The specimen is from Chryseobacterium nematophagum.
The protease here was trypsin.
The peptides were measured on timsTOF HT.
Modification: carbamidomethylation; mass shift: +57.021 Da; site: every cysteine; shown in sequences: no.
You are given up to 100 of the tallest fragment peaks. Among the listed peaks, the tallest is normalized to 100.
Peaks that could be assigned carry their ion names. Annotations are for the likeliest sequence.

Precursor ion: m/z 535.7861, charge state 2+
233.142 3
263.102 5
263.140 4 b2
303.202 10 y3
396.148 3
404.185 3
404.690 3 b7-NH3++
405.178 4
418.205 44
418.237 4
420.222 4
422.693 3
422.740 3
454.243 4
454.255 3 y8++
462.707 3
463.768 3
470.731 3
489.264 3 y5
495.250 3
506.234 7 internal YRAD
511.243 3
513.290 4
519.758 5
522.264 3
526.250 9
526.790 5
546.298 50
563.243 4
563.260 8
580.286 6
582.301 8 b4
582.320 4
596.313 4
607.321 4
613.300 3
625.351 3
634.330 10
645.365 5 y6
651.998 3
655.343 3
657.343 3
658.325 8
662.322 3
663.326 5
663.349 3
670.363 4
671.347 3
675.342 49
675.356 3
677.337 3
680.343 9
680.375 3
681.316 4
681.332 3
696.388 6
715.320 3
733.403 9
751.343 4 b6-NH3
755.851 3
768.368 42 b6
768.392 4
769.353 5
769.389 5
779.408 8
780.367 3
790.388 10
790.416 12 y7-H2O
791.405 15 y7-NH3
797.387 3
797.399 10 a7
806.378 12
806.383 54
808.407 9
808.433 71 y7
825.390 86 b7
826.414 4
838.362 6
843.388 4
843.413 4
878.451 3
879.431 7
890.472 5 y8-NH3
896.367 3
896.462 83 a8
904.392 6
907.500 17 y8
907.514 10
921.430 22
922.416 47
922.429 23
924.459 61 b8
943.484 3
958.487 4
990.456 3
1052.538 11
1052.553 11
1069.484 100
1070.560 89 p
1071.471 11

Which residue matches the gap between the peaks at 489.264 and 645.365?
The residue matching the gap of 156.101 is arginine (R), residue mass 156.101.

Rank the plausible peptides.
YVYRADGVK
Est. probability: 99%
Further peaks fit a co-eluting peptide: FDMEKGEGR, charge 2, m/z 534.74; its peaks: b2 263.10, y4 418.21, y5 546.30, y6 675.34, y7 806.38